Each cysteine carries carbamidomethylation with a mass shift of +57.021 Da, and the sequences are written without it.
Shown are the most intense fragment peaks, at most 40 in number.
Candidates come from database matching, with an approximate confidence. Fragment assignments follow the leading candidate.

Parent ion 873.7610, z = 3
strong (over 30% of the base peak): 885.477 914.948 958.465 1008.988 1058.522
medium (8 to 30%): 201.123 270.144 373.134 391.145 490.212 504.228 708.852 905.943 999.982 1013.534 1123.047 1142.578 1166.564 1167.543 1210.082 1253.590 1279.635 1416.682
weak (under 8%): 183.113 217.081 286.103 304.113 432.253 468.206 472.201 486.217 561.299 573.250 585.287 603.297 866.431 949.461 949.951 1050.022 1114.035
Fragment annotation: 432.253 [y4] | 561.299 [y5] | 885.477 [y8] | 1013.534 [y9] | 1142.578 [y10] | 1279.635 [y11] | 1416.682 [y12] | 708.852 [y12^2+] | 914.948 [y16^2+] | 958.465 [y17^2+] | 1008.988 [y18^2+] | 1058.522 [y19^2+] | 1123.047 [y20^2+] | 1166.564 [y21^2+] | 1210.082 [y22^2+] | 1253.590 [y23^2+] | 201.123 [b2] | 504.228 [b5] | 603.297 [b6] | 905.943 [y16-H2O^2+] | 949.461 [y17-H2O^2+] | 949.951 [y17-NH3^2+] | 999.982 [y18-H2O^2+] | 1114.035 [y20-H2O^2+] | 183.113 [b2-H2O] | 270.144 [b3-H2O] | 486.217 [b5-H2O] | 585.287 [b6-H2O] | 217.081 [int. SE] | 286.103 [int. SSE-H2O] | 304.113 [int. SSE] | 391.145 [int. SSSE]
Ranked matches:
#1 ISSSEVTSPSLDHHEQPQVEASVR: almost certain
Elemental formula: C109H175N33O42
Theoretical neutral mass: 2618.2572 Da
Intensity explained: 90%
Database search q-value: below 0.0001
Residues the ladder does not order: P9-D12, P17-V19, A21-R24

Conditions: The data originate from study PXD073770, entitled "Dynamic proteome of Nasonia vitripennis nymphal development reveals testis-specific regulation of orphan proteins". Sample: Nasonia vitripennis. Peptides were produced with trypsin as the protease. What were the spectra measured on? Q Exactive HF.